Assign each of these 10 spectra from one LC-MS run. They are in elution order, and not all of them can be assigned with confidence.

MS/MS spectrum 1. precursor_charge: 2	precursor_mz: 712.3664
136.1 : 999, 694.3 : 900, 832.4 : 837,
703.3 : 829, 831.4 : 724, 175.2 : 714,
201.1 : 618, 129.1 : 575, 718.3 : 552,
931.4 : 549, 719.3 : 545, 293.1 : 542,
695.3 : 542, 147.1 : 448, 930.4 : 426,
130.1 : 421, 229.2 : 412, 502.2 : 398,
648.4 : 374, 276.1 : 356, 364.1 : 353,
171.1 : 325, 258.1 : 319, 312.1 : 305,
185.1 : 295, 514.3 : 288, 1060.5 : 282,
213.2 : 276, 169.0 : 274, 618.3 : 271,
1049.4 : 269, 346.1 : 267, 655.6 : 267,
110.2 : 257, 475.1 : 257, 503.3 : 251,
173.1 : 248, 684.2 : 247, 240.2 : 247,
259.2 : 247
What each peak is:
175.2: y1 +R
502.2: y4 +AQK
718.3: y6 +TD
831.4: y7 +L
930.4: y8 +V
201.1: b2 +EA
364.1: b3 +Y
346.1: b3-18
475.1: b4-18
173.1: a2
136.1: imm. Y
What it could be:
  EAYEVLTDAQKR picked at isotope +1: 0.99
Neutral mass: 1422.718 Da (M+1 peak)

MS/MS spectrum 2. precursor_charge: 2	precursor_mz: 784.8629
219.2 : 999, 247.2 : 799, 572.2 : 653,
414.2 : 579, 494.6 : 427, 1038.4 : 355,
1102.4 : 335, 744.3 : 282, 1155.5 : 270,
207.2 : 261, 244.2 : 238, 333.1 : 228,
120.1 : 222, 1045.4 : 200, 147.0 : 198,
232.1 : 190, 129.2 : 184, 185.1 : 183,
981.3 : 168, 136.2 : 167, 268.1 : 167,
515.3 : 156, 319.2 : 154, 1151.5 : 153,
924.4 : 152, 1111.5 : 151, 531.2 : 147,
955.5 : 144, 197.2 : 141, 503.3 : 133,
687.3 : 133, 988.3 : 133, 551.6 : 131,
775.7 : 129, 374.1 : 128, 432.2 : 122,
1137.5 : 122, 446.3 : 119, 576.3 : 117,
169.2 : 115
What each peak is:
232.1: y2 +GR
333.1: y3 +T
446.3: y4 +L
503.3: y5 +G
247.2: b2 +FV
981.3: y9-17
219.2: a2
775.7: p-18(2+)
What it could be:
  FVIGGPM(diox)GDC(cam)GLTGR: 0.40
Neutral mass: 1567.711 Da

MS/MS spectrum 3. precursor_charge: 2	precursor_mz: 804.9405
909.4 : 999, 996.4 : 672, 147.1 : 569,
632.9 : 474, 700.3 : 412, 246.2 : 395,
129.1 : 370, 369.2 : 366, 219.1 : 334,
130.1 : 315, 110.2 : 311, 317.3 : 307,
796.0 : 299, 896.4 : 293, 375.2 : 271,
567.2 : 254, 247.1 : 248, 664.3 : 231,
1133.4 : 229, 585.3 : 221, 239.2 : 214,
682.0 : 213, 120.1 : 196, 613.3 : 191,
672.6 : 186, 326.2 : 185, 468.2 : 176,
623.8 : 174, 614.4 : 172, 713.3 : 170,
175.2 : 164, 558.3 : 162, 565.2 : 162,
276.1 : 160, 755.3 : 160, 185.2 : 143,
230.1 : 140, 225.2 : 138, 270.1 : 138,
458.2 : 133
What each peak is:
147.1: y1 +K
246.2: y2 +V
317.3: y3 +A
713.3: y7
909.4: y9 +PV
996.4: y10 +S
1133.4: y11 +H
567.2: y11(2+)
682.0: y13(2+) +QT
755.3: y14(2+) +F
247.1: b2 +VF
375.2: b3 +Q
613.3: b5 +TH
700.3: b6 +S
896.4: b8 +PV
129.1: y1-18
558.3: y11-18(2+)
458.2: b4-18
219.1: a2
585.3: a5
796.0: p-18(2+)
110.2: imm. H
120.1: imm. F
What it could be:
  VFQTHSPVVD(-h2o)SIAVK: 0.65
  VFQTHSPVVDS(-h2o)IAVK: 0.20
Neutral mass: 1607.866 Da

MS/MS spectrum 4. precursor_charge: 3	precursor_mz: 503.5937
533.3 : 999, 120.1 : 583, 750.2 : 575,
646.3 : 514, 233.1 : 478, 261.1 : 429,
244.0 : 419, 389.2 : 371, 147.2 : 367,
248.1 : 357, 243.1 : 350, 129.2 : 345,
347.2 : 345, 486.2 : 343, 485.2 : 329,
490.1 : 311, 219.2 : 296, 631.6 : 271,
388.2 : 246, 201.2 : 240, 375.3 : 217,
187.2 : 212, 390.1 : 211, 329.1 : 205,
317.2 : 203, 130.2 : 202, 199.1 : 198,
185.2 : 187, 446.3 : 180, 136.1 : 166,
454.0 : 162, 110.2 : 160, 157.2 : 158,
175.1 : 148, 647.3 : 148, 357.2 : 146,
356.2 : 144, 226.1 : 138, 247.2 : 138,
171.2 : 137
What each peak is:
147.2: y1 +K
248.1: y2 +T
347.2: y3 +V
446.3: y4 +V
533.3: y5 +S
646.3: y6 +I
261.1: b2 +(+26)-SF
389.2: b3 +Q
750.2: b6 +DMD
631.6: b11(2+)
329.1: y3-18
243.1: b2-18
486.2: b4-18
233.1: a2
120.1: imm. F
647.3: y6 M+1
What it could be:
  (+26)-SFQDMDLISVVTK: 0.90
Neutral mass: 1507.759 Da

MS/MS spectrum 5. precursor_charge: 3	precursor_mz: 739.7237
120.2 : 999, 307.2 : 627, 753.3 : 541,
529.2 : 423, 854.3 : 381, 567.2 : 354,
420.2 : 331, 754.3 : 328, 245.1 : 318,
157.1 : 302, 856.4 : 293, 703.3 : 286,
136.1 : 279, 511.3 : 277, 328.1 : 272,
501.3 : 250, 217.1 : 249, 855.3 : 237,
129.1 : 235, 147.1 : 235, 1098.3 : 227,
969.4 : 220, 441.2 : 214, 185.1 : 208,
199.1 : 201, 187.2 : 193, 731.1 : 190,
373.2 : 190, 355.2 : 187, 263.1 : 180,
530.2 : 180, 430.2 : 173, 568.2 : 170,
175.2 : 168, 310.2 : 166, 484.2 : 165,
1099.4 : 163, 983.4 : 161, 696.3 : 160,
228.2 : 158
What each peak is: no ion series assigned
What it could be: unidentified
Neutral mass: 2216.149 Da

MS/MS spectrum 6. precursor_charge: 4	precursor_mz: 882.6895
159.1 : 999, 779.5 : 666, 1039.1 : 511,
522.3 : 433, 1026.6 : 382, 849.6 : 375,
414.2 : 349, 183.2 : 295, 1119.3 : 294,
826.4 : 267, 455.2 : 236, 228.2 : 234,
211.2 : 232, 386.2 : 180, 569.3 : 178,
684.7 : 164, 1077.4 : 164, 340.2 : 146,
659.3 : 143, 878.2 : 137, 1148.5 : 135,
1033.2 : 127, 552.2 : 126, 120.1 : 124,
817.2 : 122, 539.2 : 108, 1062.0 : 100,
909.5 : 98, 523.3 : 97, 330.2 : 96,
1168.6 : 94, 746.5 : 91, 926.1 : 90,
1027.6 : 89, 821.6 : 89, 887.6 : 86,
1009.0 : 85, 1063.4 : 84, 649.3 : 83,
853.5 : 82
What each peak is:
522.3: y4
659.3: y5 +H
330.2: y5(2+)
1077.4: y8 +EW(diox)A
539.2: y8(2+)
1148.5: y9 +A
909.5: y15(2+)
1026.6: y17(2+) +PH
684.7: y17(3+)
1062.0: y18(2+) +A
1119.3: y19(2+) +N
746.5: y19(3+)
1168.6: y20(2+) +V
779.5: y20(3+)
817.2: y21(3+) +L
849.6: y22(3+) +P
887.6: y23(3+) +N
926.1: y24(3+) +D
1039.1: y27(3+) +PLE
228.2: b3 +AGV
414.2: b4 +W
386.2: a4
878.2: p-18(4+)
159.1: imm. W
523.3: y4 M+1
What it could be:
  AGVWPLEDNPLVNAPHIQSELVAEW(diox)AHPYSR: 0.85
Neutral mass: 3526.729 Da

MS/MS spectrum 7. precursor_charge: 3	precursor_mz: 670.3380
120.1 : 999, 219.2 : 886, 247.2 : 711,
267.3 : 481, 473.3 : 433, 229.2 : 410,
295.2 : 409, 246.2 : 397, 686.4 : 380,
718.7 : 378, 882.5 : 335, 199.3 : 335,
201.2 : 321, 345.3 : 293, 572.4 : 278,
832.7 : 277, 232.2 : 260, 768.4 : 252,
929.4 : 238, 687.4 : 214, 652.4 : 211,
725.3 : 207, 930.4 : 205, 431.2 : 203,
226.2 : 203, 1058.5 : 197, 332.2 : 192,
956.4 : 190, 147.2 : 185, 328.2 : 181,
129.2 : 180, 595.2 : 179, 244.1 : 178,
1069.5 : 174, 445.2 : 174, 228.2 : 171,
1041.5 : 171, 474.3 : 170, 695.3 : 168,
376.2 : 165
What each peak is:
232.2: y2 +GR
345.3: y3 +L
473.3: y4 +Q
572.4: y5 +V
686.4: y6 +N
929.4: y8 +NE
1058.5: y9 +E
295.2: b2 +FF
725.3: b6
328.2: y3-17
1041.5: y9-17
376.2: b3-18
267.3: a2
120.1: imm. F
474.3: y4 M+1
687.4: y6 M+1
What it could be:
  FFVSEDIIENENVQLGR: 0.90
Neutral mass: 2007.992 Da

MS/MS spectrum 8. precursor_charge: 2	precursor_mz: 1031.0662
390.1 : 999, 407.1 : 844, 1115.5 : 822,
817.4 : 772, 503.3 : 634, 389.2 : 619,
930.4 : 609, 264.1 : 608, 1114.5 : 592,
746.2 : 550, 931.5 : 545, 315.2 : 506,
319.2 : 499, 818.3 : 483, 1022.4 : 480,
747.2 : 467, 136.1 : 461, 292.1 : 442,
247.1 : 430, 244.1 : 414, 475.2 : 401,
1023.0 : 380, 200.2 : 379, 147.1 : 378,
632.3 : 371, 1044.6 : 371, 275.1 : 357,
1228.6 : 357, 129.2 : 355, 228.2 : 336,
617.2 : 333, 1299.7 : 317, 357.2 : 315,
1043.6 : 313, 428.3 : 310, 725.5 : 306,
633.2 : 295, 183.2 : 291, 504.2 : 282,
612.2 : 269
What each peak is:
147.1: y1 +K
319.2: y3 +TA
390.1: y4 +A
503.3: y5 +L
632.3: y6 +E
817.4: y7 +K(cam)
1043.6: y9 +LL
1114.5: y10 +A
292.1: b2 +QY
407.1: b3 +D
275.1: b2-17
389.2: b3-18
617.2: b5-17
746.2: b6-17
264.1: a2
930.4: b8-17 or y8
1022.4: p-18(2+)
136.1: imm. Y
504.2: y5 M+1
818.3: y7 M+1
What it could be:
  QYDINEAIALLK(cam)ELATAK: 0.75
Neutral mass: 2060.118 Da

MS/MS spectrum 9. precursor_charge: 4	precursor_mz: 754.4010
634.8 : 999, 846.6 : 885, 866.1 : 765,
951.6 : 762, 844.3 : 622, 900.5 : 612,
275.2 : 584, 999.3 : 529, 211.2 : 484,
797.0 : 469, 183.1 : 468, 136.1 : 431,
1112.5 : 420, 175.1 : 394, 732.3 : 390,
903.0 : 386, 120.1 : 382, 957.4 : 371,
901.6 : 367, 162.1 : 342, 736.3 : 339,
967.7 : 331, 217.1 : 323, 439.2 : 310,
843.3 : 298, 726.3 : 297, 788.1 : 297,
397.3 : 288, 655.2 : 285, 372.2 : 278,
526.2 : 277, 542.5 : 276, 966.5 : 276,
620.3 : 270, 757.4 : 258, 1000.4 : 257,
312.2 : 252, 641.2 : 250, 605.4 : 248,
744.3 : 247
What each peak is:
175.1: y1 +R
620.3: y5
757.4: y6 +H
844.3: y7 +S
957.4: y8 +L
732.3: y12(2+)
797.0: y13(2+) +E
846.6: y14(2+) +V
903.0: y15(2+) +L
951.6: y16(2+) +P
634.8: y16(3+)
967.7: y26(3+)
744.3: b7
843.3: b8 +V
999.3: b10 +VG
1112.5: b11 +L
605.4: b12(2+) +P
788.1: y13-18(2+)
655.2: b6-18
726.3: b7-18
120.1: imm. F
136.1: imm. Y
1000.4: b10 M+1
What it could be:
  IN(deam)GSYHAVVGLPLVETYELLSHFNALR picked at isotope +1: 0.90
Neutral mass: 3013.575 Da (M+1 peak)

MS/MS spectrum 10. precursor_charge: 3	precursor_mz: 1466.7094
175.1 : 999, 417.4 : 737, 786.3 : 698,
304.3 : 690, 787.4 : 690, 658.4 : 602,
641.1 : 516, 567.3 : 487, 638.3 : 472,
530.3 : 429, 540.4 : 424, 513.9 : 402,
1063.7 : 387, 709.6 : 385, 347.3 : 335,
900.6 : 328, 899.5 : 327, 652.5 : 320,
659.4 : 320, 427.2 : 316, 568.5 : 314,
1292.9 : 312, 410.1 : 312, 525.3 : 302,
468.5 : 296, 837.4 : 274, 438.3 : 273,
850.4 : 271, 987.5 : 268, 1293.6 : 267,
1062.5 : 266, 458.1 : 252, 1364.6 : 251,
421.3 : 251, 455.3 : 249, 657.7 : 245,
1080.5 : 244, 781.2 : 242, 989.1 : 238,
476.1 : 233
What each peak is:
175.1: y1 +R
304.3: y2 +E
417.4: y3 +L
530.3: y4 +L
658.4: y5 +Q
786.3: y6 +Q
899.5: y7 +L
1062.5: y8 +Y
1292.9: y10 +TE
567.3: b5
638.3: b6 +A
709.6: b7 +A
837.4: b8 +Q
659.4: y5 M+1
What it could be:
  APVWLAAQNSLNQLSEQC(cam)GEEFTSSQEVTEYLQQLLER picked at isotope +2: 0.85
Neutral mass: 4397.106 Da (M+2 peak)

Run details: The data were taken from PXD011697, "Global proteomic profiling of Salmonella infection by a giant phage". Organism of origin: Salmonella phage SPN3US. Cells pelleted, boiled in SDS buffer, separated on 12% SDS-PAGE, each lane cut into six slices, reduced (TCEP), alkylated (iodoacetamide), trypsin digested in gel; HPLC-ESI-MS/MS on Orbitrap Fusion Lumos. Recorded for this sample: material: cells; medium: M9CA medium with glucose. The sample was digested using trypsin. Instrument: Orbitrap Fusion Lumos. Fragment tolerance: 0.5 m/z.